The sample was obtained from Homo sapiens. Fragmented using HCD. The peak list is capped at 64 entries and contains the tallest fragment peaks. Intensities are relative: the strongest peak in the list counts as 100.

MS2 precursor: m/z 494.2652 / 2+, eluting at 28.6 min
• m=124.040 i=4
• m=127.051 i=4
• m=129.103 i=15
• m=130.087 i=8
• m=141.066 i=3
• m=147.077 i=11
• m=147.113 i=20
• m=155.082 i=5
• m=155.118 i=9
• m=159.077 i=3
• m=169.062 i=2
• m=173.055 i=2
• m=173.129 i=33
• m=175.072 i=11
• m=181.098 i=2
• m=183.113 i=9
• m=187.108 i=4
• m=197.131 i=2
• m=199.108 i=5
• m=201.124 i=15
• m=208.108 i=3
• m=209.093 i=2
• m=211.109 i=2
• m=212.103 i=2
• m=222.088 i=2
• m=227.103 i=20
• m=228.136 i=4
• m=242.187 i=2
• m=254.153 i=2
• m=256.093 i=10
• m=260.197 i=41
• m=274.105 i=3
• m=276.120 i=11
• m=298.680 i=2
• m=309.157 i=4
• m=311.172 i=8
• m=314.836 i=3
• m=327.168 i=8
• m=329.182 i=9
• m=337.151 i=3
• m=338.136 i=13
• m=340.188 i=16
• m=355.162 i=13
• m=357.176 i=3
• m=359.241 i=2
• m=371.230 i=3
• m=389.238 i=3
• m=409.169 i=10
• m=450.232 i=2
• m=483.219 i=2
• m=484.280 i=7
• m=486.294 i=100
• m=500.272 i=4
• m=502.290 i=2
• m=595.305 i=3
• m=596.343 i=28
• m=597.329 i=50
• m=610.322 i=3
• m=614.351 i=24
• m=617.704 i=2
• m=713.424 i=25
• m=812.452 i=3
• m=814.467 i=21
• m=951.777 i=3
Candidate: [Acetyl]-MTVQPELK, 99%
Modifications: acetylation on the N-terminus
Formula: C43H74N10O14S
Theoretical neutral mass: 986.5107 Da
Precursor mass error: +5.2 ppm
From protein: NIPA-like protein 3 (NIPAL3, Q6P499)
Taxon: Homo sapiens
Measured neutral mass: 986.516 Da
Residues whose order the peaks leave open: none
Explained peaks: [(129.10, "y1-H2O"), (130.09, "y1-NH3"), (147.11, "y1"), (173.13, "int(TV-CO)"), (183.11, "int(TV-H2O)"), (199.11, "int(PE-CO)"), (201.12, "int(TV)"), (209.09, "int(PE-H2O)"), (227.10, "int(PE)"), (228.14, "int(VQ)"), (242.19, "y2-H2O"), (260.20, "y2"), (311.17, "int(TVQ-H2O)"), (329.18, "int(TVQ)"), (337.15, "int(QPE-H2O)"), (340.19, "int(PEL)"), (355.16, "int(QPE)"), (371.23, "y3-H2O"), (389.24, "y3"), (486.29, "y4"), (596.34, "y5-H2O"), (597.33, "y5-NH3"), (614.35, "y5"), (713.42, "y6"), (814.47, "y7")]